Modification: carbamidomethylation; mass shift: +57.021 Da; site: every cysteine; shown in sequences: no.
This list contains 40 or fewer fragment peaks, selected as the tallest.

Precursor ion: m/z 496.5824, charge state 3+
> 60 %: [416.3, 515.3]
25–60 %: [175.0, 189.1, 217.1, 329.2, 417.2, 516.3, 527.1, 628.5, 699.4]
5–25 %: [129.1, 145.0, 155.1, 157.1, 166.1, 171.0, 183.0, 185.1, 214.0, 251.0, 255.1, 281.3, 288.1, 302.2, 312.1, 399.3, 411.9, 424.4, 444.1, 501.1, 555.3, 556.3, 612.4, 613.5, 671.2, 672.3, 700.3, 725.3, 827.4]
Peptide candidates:
1) SEVTADDAALVSGPR [almost certain]
Formula: C61H102N18O25; Intensity explained: 53%; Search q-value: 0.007; Protein match: DEK-C domain-containing protein (CHLRE_12g513150v5, A8JH97); Location: 36-50; Species: Chlamydomonas reinhardtii; Observed mass: 1486.725 Da; Stretches of unproven order: S1-E2, V3-A5, D6-A8, G13-P14
Fragment annotation:
- y1-H2O, 157.1
- y1, 175.0
- a2, 189.1
- b2, 217.1
- y2-NH3, 255.1
- a3, 288.1
- y3, 329.2
- y4-NH3 or b4-H2O, 399.3
- y4, 416.3
- y10^2+, 501.1
- y5, 515.3
- y5 M+1, 516.3
- y6, 628.5
- y7, 699.4

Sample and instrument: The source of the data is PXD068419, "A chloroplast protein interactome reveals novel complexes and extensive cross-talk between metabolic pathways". The sample was sourced from Chlamydomonas reinhardtii. Sample details: material: cells; genotype: expressing Venus-3xFLAG-tagged chloroplast protein; treatment: anti-FLAG affinity purification; medium: TP medium, air bubbling, 150 umol photons m-2 s-1 light; extract: FLAG pull-down eluate, in-gel tryptic digest. The digest was prepared with trypsin. The instrument used was Orbitrap Fusion Lumos. Fragment masses are of low resolution, good to about 0.5 m/z.